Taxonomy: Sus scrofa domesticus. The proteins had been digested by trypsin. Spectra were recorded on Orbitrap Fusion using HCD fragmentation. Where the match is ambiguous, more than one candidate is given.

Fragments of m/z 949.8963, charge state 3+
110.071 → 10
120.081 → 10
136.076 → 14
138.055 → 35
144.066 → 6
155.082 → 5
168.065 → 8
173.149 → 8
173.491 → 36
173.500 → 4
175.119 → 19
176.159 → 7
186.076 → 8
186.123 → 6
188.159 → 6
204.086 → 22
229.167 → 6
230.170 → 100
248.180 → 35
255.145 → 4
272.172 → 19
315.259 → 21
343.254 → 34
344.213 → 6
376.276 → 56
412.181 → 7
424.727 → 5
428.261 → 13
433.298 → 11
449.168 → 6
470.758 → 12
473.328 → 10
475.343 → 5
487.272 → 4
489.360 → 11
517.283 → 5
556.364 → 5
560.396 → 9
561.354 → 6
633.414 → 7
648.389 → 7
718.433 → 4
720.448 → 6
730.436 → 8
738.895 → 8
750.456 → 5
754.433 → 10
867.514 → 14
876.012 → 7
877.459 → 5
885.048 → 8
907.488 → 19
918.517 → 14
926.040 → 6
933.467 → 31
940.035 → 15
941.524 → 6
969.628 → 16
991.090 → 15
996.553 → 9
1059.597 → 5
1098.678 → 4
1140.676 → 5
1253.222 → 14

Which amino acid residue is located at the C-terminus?
Lysine (K)

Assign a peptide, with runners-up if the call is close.
(+229.16)-LPEGQLPDAELK(+229.16)EPAAGIALK(+229.16)
ID confidence: 99%

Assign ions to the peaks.
cleaved tag: 230.170
a1+: 315.259
b1+: 343.254
y1+: 376.276
internal PEGQ: 412.181
y2+: 489.360
y3+: 560.396
b5+: 754.433
b6+: 867.514
y13++: 885.048
b13++: 940.035
y8+: 969.628
y15++: 991.090
b16++: 1059.597
y9+: 1098.678
y20++: 1253.222

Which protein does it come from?
PDZ domain-containing protein (A0A8D0N783), residues 598 to 618 (shared; other genes: 5).

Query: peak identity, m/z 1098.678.
It is y9+ at m/z 1098.678: the last 9 residues (EPAAGIALK), charge 1+.

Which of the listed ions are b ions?
b1, b5, b6, b13 and b16.